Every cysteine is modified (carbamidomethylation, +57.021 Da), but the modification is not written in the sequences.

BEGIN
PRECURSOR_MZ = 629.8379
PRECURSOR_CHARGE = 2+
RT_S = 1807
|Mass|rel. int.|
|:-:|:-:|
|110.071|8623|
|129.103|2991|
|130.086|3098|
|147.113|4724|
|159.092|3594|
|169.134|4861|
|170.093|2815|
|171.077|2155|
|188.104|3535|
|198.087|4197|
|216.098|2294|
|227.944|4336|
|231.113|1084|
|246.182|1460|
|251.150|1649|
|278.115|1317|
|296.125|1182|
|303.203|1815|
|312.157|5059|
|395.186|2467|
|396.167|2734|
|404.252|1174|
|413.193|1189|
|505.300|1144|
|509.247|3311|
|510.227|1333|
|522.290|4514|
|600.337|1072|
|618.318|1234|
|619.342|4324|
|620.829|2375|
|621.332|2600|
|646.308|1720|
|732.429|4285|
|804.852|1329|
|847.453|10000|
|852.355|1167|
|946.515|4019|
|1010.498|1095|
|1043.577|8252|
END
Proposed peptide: QSPVDINTSAVK, probability 99%
Modifications: none | Molecular formula: C53H91N15O20 | Explained intensity: 58% | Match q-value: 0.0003 | Observed mass: 1257.661 Da | Order taken from the database: Q1-S2, S9-A10
Peaks accounted for: 129.103: y1-H2O; 130.086: y1-NH3; 147.113: y1; 188.104: a2; 198.087: b2-H2O; 216.098: b2; 246.182: y2; 296.125: b3-NH3; 312.157: internal-PVD; 404.252: y4; 505.300: y5; 522.290: y10++; 619.342: y6; 620.829: parent-H2O++; 621.332: parent-H2O++ isotope; 732.429: y7; 847.453: y8; 946.515: y9; 1043.577: y10

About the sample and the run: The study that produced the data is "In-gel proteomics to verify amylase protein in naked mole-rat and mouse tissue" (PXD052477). Species in the dataset: Mus musculus and Heterocephalus glaber. Experimental condition: extract: in-gel tryptic digest. Protease for the digest: trypsin. Instrument: Orbitrap Exploris 480 (fragmentation by HCD).